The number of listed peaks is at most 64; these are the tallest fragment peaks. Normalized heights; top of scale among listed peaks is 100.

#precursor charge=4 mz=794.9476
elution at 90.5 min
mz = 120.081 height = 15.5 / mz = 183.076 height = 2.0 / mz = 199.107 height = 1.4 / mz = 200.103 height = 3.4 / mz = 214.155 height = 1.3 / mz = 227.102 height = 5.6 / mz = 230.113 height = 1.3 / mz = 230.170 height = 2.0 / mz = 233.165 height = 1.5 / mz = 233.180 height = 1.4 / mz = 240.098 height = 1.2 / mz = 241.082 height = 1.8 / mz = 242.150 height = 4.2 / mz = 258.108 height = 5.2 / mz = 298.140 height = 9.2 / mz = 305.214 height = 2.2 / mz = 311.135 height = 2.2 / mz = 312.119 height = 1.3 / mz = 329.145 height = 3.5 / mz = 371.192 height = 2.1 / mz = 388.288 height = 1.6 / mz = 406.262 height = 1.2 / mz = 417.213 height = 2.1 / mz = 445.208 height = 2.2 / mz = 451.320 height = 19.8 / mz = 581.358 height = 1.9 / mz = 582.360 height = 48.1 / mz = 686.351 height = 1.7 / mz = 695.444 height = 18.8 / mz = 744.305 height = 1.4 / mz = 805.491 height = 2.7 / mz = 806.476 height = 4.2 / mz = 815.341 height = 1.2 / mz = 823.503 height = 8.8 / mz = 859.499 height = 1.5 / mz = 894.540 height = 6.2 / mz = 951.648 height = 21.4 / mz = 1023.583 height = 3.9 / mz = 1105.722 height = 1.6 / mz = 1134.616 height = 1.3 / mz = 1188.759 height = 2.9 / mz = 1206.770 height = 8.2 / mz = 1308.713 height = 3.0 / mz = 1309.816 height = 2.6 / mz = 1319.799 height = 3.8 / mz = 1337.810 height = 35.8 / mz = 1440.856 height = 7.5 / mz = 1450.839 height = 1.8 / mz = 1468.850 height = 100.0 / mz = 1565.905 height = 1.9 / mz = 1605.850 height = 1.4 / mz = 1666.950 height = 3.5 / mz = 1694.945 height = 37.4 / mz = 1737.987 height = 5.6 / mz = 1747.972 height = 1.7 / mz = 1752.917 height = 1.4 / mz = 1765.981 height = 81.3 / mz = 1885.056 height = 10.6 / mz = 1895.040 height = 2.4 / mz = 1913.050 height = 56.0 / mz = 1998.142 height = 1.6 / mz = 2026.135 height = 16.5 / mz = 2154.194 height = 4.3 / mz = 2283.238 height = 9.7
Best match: [TMTpro]-TLK[TMTpro]PGTMMPEAFLQEAQIMK[TMTpro]
Chance of being right: 99%
Theoretical neutral mass: 3175.7629 Da
Mass error: -0.5 ppm
Intensity explained: 96%
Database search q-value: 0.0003
Species: Rattus norvegicus
Observed mass: 3175.761 Da
Assigned peaks:
mz = 120.081 height = 15.5 assignment = Imm-F / mz = 183.076 height = 2.0 assignment = unassigned / mz = 199.107 height = 1.4 assignment = int PE-CO / mz = 200.103 height = 3.4 assignment = int AQ / mz = 214.155 height = 1.3 assignment = int LQ-CO / mz = 227.102 height = 5.6 assignment = int PE / mz = 230.113 height = 1.3 assignment = int QE-CO / mz = 230.170 height = 2.0 assignment = unassigned / mz = 233.165 height = 1.5 assignment = unassigned / mz = 233.180 height = 1.4 assignment = unassigned / mz = 240.098 height = 1.2 assignment = int QE-H2O / mz = 241.082 height = 1.8 assignment = unassigned / mz = 242.150 height = 4.2 assignment = int LQ / mz = 258.108 height = 5.2 assignment = int QE / mz = 298.140 height = 9.2 assignment = int PEA / mz = 305.214 height = 2.2 assignment = tag ion / mz = 311.135 height = 2.2 assignment = int QEA-H2O / mz = 312.119 height = 1.3 assignment = unassigned / mz = 329.145 height = 3.5 assignment = int QEA / mz = 371.192 height = 2.1 assignment = int LQE / mz = 388.288 height = 1.6 assignment = unassigned / mz = 406.262 height = 1.2 assignment = b(1) / mz = 417.213 height = 2.1 assignment = unassigned / mz = 445.208 height = 2.2 assignment = int PEAF / mz = 451.320 height = 19.8 assignment = y(1) / mz = 581.358 height = 1.9 assignment = unassigned / mz = 582.360 height = 48.1 assignment = y(2) / mz = 686.351 height = 1.7 assignment = int PEAFLQ / mz = 695.444 height = 18.8 assignment = y(3) / mz = 744.305 height = 1.4 assignment = unassigned / mz = 805.491 height = 2.7 assignment = y(4)-H2O / mz = 806.476 height = 4.2 assignment = y(4)-NH3 / mz = 815.341 height = 1.2 assignment = unassigned / mz = 823.503 height = 8.8 assignment = y(4) / mz = 859.499 height = 1.5 assignment = unassigned / mz = 894.540 height = 6.2 assignment = y(5) / mz = 951.648 height = 21.4 assignment = b(3) / mz = 1023.583 height = 3.9 assignment = y(6) / mz = 1105.722 height = 1.6 assignment = b(5) / mz = 1134.616 height = 1.3 assignment = y(7)-NH3 / mz = 1188.759 height = 2.9 assignment = b(6)-H2O / mz = 1206.770 height = 8.2 assignment = b(6) / mz = 1308.713 height = 3.0 assignment = unassigned / mz = 1309.816 height = 2.6 assignment = a(7) / mz = 1319.799 height = 3.8 assignment = b(7)-H2O / mz = 1337.810 height = 35.8 assignment = b(7) / mz = 1440.856 height = 7.5 assignment = a(8) / mz = 1450.839 height = 1.8 assignment = b(8)-H2O / mz = 1468.850 height = 100.0 assignment = b(8) / mz = 1565.905 height = 1.9 assignment = b(9) / mz = 1605.850 height = 1.4 assignment = unassigned / mz = 1666.950 height = 3.5 assignment = a(10) / mz = 1694.945 height = 37.4 assignment = b(10) / mz = 1737.987 height = 5.6 assignment = a(11) / mz = 1747.972 height = 1.7 assignment = b(11)-H2O / mz = 1752.917 height = 1.4 assignment = unassigned / mz = 1765.981 height = 81.3 assignment = b(11) / mz = 1885.056 height = 10.6 assignment = a(12) / mz = 1895.040 height = 2.4 assignment = b(12)-H2O / mz = 1913.050 height = 56.0 assignment = b(12) / mz = 1998.142 height = 1.6 assignment = a(13) / mz = 2026.135 height = 16.5 assignment = b(13) / mz = 2154.194 height = 4.3 assignment = b(14) / mz = 2283.238 height = 9.7 assignment = b(15)

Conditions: Sample species: Rattus norvegicus. The digesting enzyme was trypsin. The mass spectrometer was Q Exactive HF.